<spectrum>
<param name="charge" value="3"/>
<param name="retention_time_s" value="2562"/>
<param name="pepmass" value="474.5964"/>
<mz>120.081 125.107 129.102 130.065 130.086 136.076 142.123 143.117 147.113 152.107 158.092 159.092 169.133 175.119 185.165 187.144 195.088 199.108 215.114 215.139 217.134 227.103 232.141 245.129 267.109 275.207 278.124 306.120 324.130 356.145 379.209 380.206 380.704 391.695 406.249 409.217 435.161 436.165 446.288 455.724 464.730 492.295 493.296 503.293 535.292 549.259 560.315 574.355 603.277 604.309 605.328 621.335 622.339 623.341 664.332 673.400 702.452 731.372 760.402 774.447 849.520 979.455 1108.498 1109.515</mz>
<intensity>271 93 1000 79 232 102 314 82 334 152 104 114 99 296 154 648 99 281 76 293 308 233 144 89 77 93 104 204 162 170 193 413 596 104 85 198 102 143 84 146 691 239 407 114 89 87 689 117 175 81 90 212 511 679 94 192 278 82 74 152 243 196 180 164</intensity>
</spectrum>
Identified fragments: 560.315 [y5]; 175.119 [y1]; 673.400 [y6]; 774.447 [y7]; 503.293 [y4]; 158.092 [y1-NH3]; 136.076 [Y immonium]; 731.372 [b7-H2O]
First choice: EKGYAVTIGNTLR, probability 0.90
Modifications: none
Chemical formula: C62H104N18O20
Calculated mass: 1420.7674 Da
Precursor mass error: -0.0 ppm
Explained intensity: 12%
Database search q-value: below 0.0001
Observed mass: 1420.767 Da
Peptide ends: one end was not made by the enzyme

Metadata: Sampled organism(s): Fervidobacterium pennivorans DSM 9078. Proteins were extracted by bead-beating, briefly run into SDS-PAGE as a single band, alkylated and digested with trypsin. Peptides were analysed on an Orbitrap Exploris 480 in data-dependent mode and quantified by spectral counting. Proteins were cut into peptides with trypsin. MS/MS acquired on Orbitrap Exploris 480.